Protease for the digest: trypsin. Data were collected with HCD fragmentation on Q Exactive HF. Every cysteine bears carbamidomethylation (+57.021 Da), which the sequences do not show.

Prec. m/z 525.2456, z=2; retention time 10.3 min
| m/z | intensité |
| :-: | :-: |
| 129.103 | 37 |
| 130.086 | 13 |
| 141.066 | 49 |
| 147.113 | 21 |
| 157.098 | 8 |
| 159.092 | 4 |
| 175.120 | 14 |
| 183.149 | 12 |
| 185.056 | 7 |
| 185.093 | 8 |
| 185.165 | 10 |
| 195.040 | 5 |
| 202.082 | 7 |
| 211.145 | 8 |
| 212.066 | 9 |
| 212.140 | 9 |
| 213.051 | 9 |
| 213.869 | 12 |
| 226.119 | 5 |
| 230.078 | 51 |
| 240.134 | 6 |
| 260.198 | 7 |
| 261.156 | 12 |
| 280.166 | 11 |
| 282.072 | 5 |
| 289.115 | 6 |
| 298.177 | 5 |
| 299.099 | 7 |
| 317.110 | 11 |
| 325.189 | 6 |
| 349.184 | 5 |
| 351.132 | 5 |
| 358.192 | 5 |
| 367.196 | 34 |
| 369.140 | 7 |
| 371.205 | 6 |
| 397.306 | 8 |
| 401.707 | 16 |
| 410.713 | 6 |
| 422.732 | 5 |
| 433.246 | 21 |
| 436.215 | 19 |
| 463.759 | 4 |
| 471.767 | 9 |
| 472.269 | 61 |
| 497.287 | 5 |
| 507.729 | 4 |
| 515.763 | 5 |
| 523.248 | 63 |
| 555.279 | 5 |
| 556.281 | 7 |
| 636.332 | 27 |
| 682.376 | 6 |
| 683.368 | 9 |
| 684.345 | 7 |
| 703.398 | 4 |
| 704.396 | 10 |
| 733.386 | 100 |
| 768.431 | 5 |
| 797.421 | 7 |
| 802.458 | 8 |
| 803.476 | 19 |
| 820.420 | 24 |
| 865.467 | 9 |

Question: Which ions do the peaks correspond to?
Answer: 175.120 [y1 +R], 349.184 [y3 +SS], 436.215 [y4 +S], 523.248 [y5 +S], 636.332 [y6 +L], 733.386 [y7 +P], 367.196 [y7 2+], 820.420 [y8 +S], 410.713 [y8 2+], 230.078 [b2 +DN], 317.110 [b3 +S], 358.192 [y7-H2O 2+], 401.707 [y8-H2O 2+], 212.066 [b2-H2O], 213.051 [b2-NH3], 299.099 [b3-H2O], 202.082 [a2], 289.115 [a3], 157.098 [internal SP-CO], 183.149 [internal PL-CO], 185.093 [internal SP], 211.145 [internal PL], 280.166 [internal SPL-H2O], 298.177 [internal SPL]

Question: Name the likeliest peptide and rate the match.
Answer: DNSPLSSSSR (99%)

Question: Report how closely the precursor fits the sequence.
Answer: Since the calculated m/z is 525.2465, the error works out to -1.8 ppm.

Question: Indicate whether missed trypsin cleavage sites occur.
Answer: Missed cleavages: none.